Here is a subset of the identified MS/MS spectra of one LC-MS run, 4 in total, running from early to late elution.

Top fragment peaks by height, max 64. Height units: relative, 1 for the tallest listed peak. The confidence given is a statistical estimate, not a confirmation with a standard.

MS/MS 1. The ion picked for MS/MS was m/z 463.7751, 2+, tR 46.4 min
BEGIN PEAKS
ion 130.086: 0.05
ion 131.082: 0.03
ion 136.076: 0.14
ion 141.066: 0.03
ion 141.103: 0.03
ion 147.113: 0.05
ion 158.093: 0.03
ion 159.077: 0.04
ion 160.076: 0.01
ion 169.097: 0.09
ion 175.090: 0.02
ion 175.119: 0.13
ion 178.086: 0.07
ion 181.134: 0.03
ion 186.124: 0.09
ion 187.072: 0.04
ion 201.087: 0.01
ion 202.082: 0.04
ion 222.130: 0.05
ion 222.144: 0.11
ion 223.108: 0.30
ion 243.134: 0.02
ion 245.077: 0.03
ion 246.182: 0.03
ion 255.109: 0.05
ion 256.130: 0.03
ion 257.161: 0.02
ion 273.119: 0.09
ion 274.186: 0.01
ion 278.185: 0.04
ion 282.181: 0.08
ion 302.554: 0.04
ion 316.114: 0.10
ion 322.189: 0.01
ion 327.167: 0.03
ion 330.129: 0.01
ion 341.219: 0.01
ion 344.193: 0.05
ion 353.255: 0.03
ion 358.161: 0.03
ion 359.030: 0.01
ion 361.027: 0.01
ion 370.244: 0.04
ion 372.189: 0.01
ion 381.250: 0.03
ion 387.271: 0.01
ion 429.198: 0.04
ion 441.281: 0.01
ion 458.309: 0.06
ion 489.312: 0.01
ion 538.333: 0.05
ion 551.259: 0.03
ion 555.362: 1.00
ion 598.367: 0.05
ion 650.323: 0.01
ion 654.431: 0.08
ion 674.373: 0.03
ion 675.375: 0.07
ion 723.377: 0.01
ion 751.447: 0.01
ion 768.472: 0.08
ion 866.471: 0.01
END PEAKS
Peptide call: ASNVPALVR
Certainty: very high, 99%
Fragment matches:
BEGIN PEAKS
ion 130.086: 0.05 (none)
ion 131.082: 0.03 (a2)
ion 136.076: 0.14 (none)
ion 141.066: 0.03 (b2-H2O)
ion 141.103: 0.03 (int PA-CO)
ion 147.113: 0.05 (none)
ion 158.093: 0.03 (y1-NH3)
ion 159.077: 0.04 (b2)
ion 160.076: 0.01 (none)
ion 169.097: 0.09 (int PA)
ion 175.090: 0.02 (none)
ion 175.119: 0.13 (y1)
ion 178.086: 0.07 (none)
ion 181.134: 0.03 (none)
ion 186.124: 0.09 (none)
ion 187.072: 0.04 (none)
ion 201.087: 0.01 (none)
ion 202.082: 0.04 (int SN)
ion 222.130: 0.05 (none)
ion 222.144: 0.11 (none)
ion 223.108: 0.30 (none)
ion 243.134: 0.02 (none)
ion 245.077: 0.03 (none)
ion 246.182: 0.03 (none)
ion 255.109: 0.05 (b3-H2O)
ion 256.130: 0.03 (none)
ion 257.161: 0.02 (y2-NH3)
ion 273.119: 0.09 (b3)
ion 274.186: 0.01 (y2)
ion 278.185: 0.04 (y5++)
ion 282.181: 0.08 (int PAL)
ion 302.554: 0.04 (none)
ion 316.114: 0.10 (none)
ion 322.189: 0.01 (none)
ion 327.167: 0.03 (none)
ion 330.129: 0.01 (none)
ion 341.219: 0.01 (none)
ion 344.193: 0.05 (a4)
ion 353.255: 0.03 (none)
ion 358.161: 0.03 (none)
ion 359.030: 0.01 (none)
ion 361.027: 0.01 (none)
ion 370.244: 0.04 (y3-NH3)
ion 372.189: 0.01 (b4)
ion 381.250: 0.03 (int VPAL)
ion 387.271: 0.01 (y3)
ion 429.198: 0.04 (none)
ion 441.281: 0.01 (y4-NH3)
ion 458.309: 0.06 (y4)
ion 489.312: 0.01 (none)
ion 538.333: 0.05 (y5-NH3)
ion 551.259: 0.03 (none)
ion 555.362: 1.00 (y5)
ion 598.367: 0.05 (none)
ion 650.323: 0.01 (none)
ion 654.431: 0.08 (y6)
ion 674.373: 0.03 (none)
ion 675.375: 0.07 (none)
ion 723.377: 0.01 (none)
ion 751.447: 0.01 (y7-NH3)
ion 768.472: 0.08 (y7)
ion 866.471: 0.01 (none)
END PEAKS

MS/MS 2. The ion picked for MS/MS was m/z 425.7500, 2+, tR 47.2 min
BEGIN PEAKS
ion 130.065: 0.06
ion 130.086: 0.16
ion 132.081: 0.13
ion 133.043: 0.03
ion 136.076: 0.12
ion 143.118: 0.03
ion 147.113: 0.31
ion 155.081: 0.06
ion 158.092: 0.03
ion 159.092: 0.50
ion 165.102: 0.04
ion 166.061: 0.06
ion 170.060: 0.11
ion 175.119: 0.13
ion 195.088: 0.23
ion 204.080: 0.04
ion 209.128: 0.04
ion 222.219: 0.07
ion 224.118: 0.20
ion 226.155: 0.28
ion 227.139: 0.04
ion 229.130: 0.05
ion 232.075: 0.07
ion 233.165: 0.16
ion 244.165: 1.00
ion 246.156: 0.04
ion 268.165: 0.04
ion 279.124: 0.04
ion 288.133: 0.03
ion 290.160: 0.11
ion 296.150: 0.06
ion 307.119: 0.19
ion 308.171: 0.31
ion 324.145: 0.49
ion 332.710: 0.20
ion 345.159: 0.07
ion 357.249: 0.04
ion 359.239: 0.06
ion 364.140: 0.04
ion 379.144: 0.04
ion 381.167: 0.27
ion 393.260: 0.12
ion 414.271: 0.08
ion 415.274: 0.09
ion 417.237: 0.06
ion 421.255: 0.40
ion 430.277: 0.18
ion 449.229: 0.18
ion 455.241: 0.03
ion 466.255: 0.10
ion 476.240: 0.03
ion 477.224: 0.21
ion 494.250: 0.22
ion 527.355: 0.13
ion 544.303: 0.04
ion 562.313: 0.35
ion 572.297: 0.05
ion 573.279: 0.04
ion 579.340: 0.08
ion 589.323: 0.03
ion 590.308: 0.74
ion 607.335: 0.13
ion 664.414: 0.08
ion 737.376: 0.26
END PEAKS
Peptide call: WHGLIPK
Certainty: very high, 99%
Fragment matches:
BEGIN PEAKS
ion 130.065: 0.06 (none)
ion 130.086: 0.16 (y1-NH3)
ion 132.081: 0.13 (none)
ion 133.043: 0.03 (none)
ion 136.076: 0.12 (none)
ion 143.118: 0.03 (none)
ion 147.113: 0.31 (y1)
ion 155.081: 0.06 (none)
ion 158.092: 0.03 (none)
ion 159.092: 0.50 (imm W)
ion 165.102: 0.04 (none)
ion 166.061: 0.06 (none)
ion 170.060: 0.11 (none)
ion 175.119: 0.13 (none)
ion 195.088: 0.23 (none)
ion 204.080: 0.04 (none)
ion 209.128: 0.04 (none)
ion 222.219: 0.07 (none)
ion 224.118: 0.20 (none)
ion 226.155: 0.28 (y2-H2O)
ion 227.139: 0.04 (y2-NH3)
ion 229.130: 0.05 (none)
ion 232.075: 0.07 (none)
ion 233.165: 0.16 (none)
ion 244.165: 1.00 (y2)
ion 246.156: 0.04 (none)
ion 268.165: 0.04 (none)
ion 279.124: 0.04 (none)
ion 288.133: 0.03 (none)
ion 290.160: 0.11 (none)
ion 296.150: 0.06 (a2)
ion 307.119: 0.19 (none)
ion 308.171: 0.31 (int HGL)
ion 324.145: 0.49 (b2)
ion 332.710: 0.20 (y6++)
ion 345.159: 0.07 (none)
ion 357.249: 0.04 (y3)
ion 359.239: 0.06 (none)
ion 364.140: 0.04 (none)
ion 379.144: 0.04 (none)
ion 381.167: 0.27 (b3)
ion 393.260: 0.12 (none)
ion 414.271: 0.08 (none)
ion 415.274: 0.09 (none)
ion 417.237: 0.06 (prec-NH3++)
ion 421.255: 0.40 (int HGLI)
ion 430.277: 0.18 (none)
ion 449.229: 0.18 (none)
ion 455.241: 0.03 (none)
ion 466.255: 0.10 (a4)
ion 476.240: 0.03 (b4-H2O)
ion 477.224: 0.21 (none)
ion 494.250: 0.22 (b4)
ion 527.355: 0.13 (y5)
ion 544.303: 0.04 (none)
ion 562.313: 0.35 (none)
ion 572.297: 0.05 (none)
ion 573.279: 0.04 (none)
ion 579.340: 0.08 (a5)
ion 589.323: 0.03 (b5-H2O)
ion 590.308: 0.74 (none)
ion 607.335: 0.13 (b5)
ion 664.414: 0.08 (y6)
ion 737.376: 0.26 (none)
END PEAKS

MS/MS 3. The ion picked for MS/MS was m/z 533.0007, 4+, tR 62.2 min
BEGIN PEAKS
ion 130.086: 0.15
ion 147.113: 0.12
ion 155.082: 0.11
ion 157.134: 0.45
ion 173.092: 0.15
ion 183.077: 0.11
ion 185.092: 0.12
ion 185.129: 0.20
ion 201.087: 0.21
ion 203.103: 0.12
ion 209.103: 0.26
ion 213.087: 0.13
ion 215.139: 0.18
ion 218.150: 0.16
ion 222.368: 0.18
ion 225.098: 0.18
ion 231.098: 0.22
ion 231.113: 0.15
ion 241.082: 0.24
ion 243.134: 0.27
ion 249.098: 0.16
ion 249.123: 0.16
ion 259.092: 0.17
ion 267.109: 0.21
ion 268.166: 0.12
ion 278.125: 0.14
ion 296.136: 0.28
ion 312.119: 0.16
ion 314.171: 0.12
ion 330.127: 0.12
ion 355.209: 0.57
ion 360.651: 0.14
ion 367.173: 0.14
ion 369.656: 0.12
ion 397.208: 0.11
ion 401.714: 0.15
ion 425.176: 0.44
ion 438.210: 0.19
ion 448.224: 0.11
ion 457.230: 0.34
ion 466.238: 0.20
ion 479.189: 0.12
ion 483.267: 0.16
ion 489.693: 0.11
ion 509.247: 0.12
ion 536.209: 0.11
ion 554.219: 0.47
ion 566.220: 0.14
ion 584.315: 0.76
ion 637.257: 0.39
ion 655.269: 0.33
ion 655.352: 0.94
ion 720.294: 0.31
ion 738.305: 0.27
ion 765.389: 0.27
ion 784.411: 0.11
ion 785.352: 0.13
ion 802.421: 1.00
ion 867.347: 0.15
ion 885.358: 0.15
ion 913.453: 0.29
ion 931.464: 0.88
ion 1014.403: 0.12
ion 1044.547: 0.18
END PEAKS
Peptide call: ASHEETTEEAIEFATQHAK
Certainty: very high, 99%
Fragment matches:
BEGIN PEAKS
ion 130.086: 0.15 (y1-NH3)
ion 147.113: 0.12 (y1)
ion 155.082: 0.11 (int AT-H2O)
ion 157.134: 0.45 (int AI-CO)
ion 173.092: 0.15 (int AT)
ion 183.077: 0.11 (int EA-H2O)
ion 185.092: 0.12 (int TT-H2O)
ion 185.129: 0.20 (int AI)
ion 201.087: 0.21 (int EA)
ion 203.103: 0.12 (int TT)
ion 209.103: 0.26 (int HA)
ion 213.087: 0.13 (int ET-H2O)
ion 215.139: 0.18 (int IE-CO)
ion 218.150: 0.16 (y2)
ion 222.368: 0.18 (none)
ion 225.098: 0.18 (int SH)
ion 231.098: 0.22 (int ET)
ion 231.113: 0.15 (none)
ion 241.082: 0.24 (int EE-H2O)
ion 243.134: 0.27 (int IE)
ion 249.098: 0.16 (int HE-H2O)
ion 249.123: 0.16 (none)
ion 259.092: 0.17 (int EE)
ion 267.109: 0.21 (int HE)
ion 268.166: 0.12 (none)
ion 278.125: 0.14 (b3-H2O)
ion 296.136: 0.28 (b3)
ion 312.119: 0.16 (int EEA-H2O)
ion 314.171: 0.12 (int EAI)
ion 330.127: 0.12 (int EEA)
ion 355.209: 0.57 (y3)
ion 360.651: 0.14 (none)
ion 367.173: 0.14 (int TQH)
ion 369.656: 0.12 (b7-H2O++)
ion 397.208: 0.11 (none)
ion 401.714: 0.15 (y7++)
ion 425.176: 0.44 (b4)
ion 438.210: 0.19 (int ATQH)
ion 448.224: 0.11 (none)
ion 457.230: 0.34 (y8-H2O++)
ion 466.238: 0.20 (y8++)
ion 479.189: 0.12 (none)
ion 483.267: 0.16 (y4)
ion 489.693: 0.11 (none)
ion 509.247: 0.12 (none)
ion 536.209: 0.11 (b5-H2O)
ion 554.219: 0.47 (b5)
ion 566.220: 0.14 (none)
ion 584.315: 0.76 (y5)
ion 637.257: 0.39 (b6-H2O)
ion 655.269: 0.33 (b6)
ion 655.352: 0.94 (y6)
ion 720.294: 0.31 (none)
ion 738.305: 0.27 (b7-H2O)
ion 765.389: 0.27 (none)
ion 784.411: 0.11 (y7-H2O)
ion 785.352: 0.13 (none)
ion 802.421: 1.00 (y7)
ion 867.347: 0.15 (b8-H2O)
ion 885.358: 0.15 (b8)
ion 913.453: 0.29 (y8-H2O)
ion 931.464: 0.88 (y8)
ion 1014.403: 0.12 (b9)
ion 1044.547: 0.18 (y9)
END PEAKS

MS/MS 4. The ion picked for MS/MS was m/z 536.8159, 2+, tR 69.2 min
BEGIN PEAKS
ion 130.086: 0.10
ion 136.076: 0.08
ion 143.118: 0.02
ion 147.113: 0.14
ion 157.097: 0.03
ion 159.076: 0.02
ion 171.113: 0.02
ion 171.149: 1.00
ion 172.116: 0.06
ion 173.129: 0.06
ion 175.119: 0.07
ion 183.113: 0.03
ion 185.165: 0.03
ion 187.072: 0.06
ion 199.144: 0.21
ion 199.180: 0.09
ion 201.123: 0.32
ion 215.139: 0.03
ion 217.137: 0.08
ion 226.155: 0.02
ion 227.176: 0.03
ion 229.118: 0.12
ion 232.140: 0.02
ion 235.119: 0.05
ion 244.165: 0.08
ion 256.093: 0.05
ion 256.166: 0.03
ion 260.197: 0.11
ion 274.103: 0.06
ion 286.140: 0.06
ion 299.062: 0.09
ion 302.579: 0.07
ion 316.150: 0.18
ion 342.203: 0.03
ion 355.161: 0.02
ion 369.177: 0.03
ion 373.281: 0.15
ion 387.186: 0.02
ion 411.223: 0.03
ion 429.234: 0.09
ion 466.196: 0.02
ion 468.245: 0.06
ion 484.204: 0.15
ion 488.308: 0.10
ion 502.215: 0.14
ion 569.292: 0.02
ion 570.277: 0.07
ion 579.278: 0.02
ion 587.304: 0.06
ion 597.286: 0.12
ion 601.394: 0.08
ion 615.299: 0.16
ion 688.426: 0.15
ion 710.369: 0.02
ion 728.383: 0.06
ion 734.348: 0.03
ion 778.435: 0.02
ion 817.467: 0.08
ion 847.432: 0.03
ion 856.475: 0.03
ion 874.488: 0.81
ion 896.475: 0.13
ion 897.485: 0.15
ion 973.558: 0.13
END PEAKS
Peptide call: VVGESIDLIK
Certainty: very high, 99%
Fragment matches:
BEGIN PEAKS
ion 130.086: 0.10 (y1-NH3)
ion 136.076: 0.08 (none)
ion 143.118: 0.02 (none)
ion 147.113: 0.14 (y1)
ion 157.097: 0.03 (int VG)
ion 159.076: 0.02 (int GE-CO)
ion 171.113: 0.02 (none)
ion 171.149: 1.00 (a2)
ion 172.116: 0.06 (none)
ion 173.129: 0.06 (int SI-CO)
ion 175.119: 0.07 (none)
ion 183.113: 0.03 (int SI-H2O)
ion 185.165: 0.03 (none)
ion 187.072: 0.06 (int GE)
ion 199.144: 0.21 (b2)
ion 199.180: 0.09 (int LI-CO)
ion 201.123: 0.32 (int SI)
ion 215.139: 0.03 (none)
ion 217.137: 0.08 (none)
ion 226.155: 0.02 (none)
ion 227.176: 0.03 (int LI)
ion 229.118: 0.12 (int ID)
ion 232.140: 0.02 (none)
ion 235.119: 0.05 (none)
ion 244.165: 0.08 (none)
ion 256.093: 0.05 (int GES-H2O)
ion 256.166: 0.03 (b3)
ion 260.197: 0.11 (y2)
ion 274.103: 0.06 (int GES)
ion 286.140: 0.06 (int VGE)
ion 299.062: 0.09 (none)
ion 302.579: 0.07 (none)
ion 316.150: 0.18 (int SID)
ion 342.203: 0.03 (int IDL)
ion 355.161: 0.02 (none)
ion 369.177: 0.03 (none)
ion 373.281: 0.15 (y3)
ion 387.186: 0.02 (int GESI)
ion 411.223: 0.03 (none)
ion 429.234: 0.09 (y8-NH3++)
ion 466.196: 0.02 (none)
ion 468.245: 0.06 (none)
ion 484.204: 0.15 (none)
ion 488.308: 0.10 (y4)
ion 502.215: 0.14 (none)
ion 569.292: 0.02 (none)
ion 570.277: 0.07 (none)
ion 579.278: 0.02 (none)
ion 587.304: 0.06 (none)
ion 597.286: 0.12 (none)
ion 601.394: 0.08 (y5)
ion 615.299: 0.16 (none)
ion 688.426: 0.15 (y6)
ion 710.369: 0.02 (none)
ion 728.383: 0.06 (none)
ion 734.348: 0.03 (none)
ion 778.435: 0.02 (none)
ion 817.467: 0.08 (y7)
ion 847.432: 0.03 (none)
ion 856.475: 0.03 (y8-H2O)
ion 874.488: 0.81 (y8)
ion 896.475: 0.13 (none)
ion 897.485: 0.15 (none)
ion 973.558: 0.13 (y9)
END PEAKS

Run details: The material is from Cajanus cajan. The sample: material: leaf. The digest was prepared with trypsin. The instrument in this experiment was Q Exactive HF.